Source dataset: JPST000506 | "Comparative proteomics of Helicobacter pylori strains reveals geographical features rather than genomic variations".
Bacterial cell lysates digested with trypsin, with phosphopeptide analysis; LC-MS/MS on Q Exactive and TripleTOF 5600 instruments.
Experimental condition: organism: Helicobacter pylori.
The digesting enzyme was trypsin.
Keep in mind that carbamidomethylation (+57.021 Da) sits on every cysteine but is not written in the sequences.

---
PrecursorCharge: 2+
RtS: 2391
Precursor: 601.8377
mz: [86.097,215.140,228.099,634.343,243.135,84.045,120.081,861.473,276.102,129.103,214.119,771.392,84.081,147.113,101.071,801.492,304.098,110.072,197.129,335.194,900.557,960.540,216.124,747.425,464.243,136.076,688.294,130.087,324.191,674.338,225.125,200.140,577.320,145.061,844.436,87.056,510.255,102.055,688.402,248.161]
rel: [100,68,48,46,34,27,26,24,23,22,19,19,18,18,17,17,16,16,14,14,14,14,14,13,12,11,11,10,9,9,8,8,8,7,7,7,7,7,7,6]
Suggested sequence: ELVNLGIESTK 99%
Precursor error: +4.5 ppm | Explained intensity: 62% | Neutral mass: 1201.661 Da
Peak assignments:
| m/z | ion |
|---|---|
| 147.11 | y1 |
| 248.16 | y2 |
| 335.19 | y3 |
| 577.32 | y5 |
| 634.34 | y6 |
| 747.43 | y7 |
| 861.47 | y8 |
| 960.54 | y9 |
| 243.14 | b2 |
| 129.10 | y1-H2O |
| 130.09 | y1-NH3 |
| 844.44 | y8-NH3 |
| 225.13 | b2-H2O |
| 324.19 | b3-H2O |
| 102.06 | a1 |
| 215.14 | a2 |
| 214.12 | int VN |
| 84.05 | imm(E-H2O) |
| 84.08 | imm(K-NH3) |
| 86.10 | imm(L/I) |
| 87.06 | imm(N) |